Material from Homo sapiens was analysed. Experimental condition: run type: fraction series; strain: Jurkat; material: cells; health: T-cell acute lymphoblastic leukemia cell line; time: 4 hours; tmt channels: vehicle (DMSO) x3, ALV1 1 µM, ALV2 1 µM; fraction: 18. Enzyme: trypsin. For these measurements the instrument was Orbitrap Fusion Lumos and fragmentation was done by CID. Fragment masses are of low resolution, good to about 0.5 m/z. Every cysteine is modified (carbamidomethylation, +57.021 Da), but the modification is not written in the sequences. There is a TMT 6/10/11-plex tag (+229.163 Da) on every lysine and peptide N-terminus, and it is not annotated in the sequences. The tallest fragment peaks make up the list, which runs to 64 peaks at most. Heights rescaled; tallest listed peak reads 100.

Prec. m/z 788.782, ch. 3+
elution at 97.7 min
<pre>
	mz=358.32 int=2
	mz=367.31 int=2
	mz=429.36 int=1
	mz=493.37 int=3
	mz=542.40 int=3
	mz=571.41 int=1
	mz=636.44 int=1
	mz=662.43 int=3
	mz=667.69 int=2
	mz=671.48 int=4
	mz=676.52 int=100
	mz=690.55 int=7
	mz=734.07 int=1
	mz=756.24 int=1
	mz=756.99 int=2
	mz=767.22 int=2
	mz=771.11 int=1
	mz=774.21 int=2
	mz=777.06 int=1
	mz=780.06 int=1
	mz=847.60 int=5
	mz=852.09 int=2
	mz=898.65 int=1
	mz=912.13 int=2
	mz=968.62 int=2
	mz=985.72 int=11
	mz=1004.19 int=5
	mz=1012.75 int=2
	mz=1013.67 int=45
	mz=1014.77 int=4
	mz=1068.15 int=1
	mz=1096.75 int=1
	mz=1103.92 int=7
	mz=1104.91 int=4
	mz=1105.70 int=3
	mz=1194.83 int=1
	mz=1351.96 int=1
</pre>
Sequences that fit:
  QALEGGIDPLRPPEANTK - 0.99
Modifications: only the fixed ones
Molecular formula: C98[13C]8H176N26[15N]2O32
Theoretical neutral mass: 2363.3215 Da
Share of listed intensity explained: 83%
Bond coverage: 7 of 17
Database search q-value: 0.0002
Taxon: Homo sapiens
Precursor neutral mass: 2363.324 Da
Residues the ladder does not order: G5-D8, P9-R11, P12-E14, A15-K18
Fragment annotation: 429.36: b2 | 493.37: y7(2+) | 542.40: b3 | 662.43: y4 | 667.69: y10-H2O(2+) | 671.48: b4 | 676.52: y10(2+) | 690.55: b11(2+) | 847.60: y14(2+) | 852.09: b14(2+) | 912.13: y15(2+) | 985.72: y7 | 1004.19: y17(2+) | 1013.67: b8 | 1014.77: b8+i | 1351.96: y10